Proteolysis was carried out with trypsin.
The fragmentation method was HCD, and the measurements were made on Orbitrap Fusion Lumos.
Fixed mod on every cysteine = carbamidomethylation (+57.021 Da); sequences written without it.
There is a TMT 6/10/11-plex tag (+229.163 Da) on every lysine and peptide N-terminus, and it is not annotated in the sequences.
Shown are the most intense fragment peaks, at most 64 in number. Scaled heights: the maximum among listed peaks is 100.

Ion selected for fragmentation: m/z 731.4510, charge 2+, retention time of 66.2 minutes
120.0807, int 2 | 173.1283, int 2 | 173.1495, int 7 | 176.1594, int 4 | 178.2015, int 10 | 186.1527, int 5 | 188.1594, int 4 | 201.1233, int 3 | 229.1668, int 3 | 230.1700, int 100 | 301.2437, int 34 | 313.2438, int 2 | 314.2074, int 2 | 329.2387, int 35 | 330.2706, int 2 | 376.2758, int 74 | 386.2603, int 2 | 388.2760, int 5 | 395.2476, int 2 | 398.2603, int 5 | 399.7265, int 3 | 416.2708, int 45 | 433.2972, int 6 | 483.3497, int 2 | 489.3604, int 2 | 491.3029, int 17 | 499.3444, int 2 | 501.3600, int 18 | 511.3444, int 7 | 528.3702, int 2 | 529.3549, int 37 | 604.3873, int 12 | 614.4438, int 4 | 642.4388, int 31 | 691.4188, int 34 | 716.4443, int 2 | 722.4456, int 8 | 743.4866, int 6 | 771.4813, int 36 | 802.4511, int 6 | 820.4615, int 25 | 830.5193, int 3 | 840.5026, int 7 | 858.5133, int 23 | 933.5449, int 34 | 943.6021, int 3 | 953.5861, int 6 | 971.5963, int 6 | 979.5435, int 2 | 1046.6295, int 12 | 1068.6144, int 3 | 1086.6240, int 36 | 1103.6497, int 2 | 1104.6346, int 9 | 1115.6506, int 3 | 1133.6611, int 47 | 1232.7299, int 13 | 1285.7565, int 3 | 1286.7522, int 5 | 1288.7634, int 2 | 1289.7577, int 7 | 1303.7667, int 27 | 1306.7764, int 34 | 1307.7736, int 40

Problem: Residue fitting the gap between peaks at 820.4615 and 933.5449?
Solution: A gap of 113.0834 fits leucine or isoleucine (L/I), residue mass 113.0841.

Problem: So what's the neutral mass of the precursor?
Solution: Taking the proton mass 1.00728 off the m/z and then multiplying by 2 gives 1460.887 Da.

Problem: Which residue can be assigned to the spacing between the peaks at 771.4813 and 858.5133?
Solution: The interval measures 87.0320 and matches serine (S), residue mass 87.0320.

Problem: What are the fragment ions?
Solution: 376.2758 [y1], 491.3029 [y2], 604.3873 [y3], 691.4188 [y4], 820.4615 [y5], 933.5449 [y6], 1046.6295 [y7], 1133.6611 [y8], 329.2387 [b1], 416.2708 [b2], 529.3549 [b3], 642.4388 [b4], 771.4813 [b5], 858.5133 [b6], 971.5963 [b7], 1086.6240 [b8], 802.4511 [y5-H2O], 1115.6506 [y8-H2O], 398.2603 [b2-H2O], 511.3444 [b3-H2O], 840.5026 [b6-H2O], 953.5861 [b7-H2O], 1068.6144 [b8-H2O], 301.2437 [a1], 388.2760 [a2], 501.3600 [a3], 614.4438 [a4], 743.4866 [a5], 830.5193 [a6], 943.6021 [a7], 722.4456 [precursor-H2O^2], 173.1283 [SI-CO internal], 201.1233 [SI internal], 314.2074 [SIL internal], 230.1700 [cleaved tag]

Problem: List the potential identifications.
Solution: {"VSILESLDK": "high"}

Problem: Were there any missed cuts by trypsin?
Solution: None.

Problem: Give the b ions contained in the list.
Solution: b1, b2, b3, b4, b5, b6, b7 and b8.

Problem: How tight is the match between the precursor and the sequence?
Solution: The error is +1.3 ppm relative to the theoretical m/z of 731.4501.

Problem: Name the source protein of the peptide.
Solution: cAMP-dependent protein kinase type I-alpha regulatory subunit (Prkar1a, Q9DBC7), residues 253 to 261.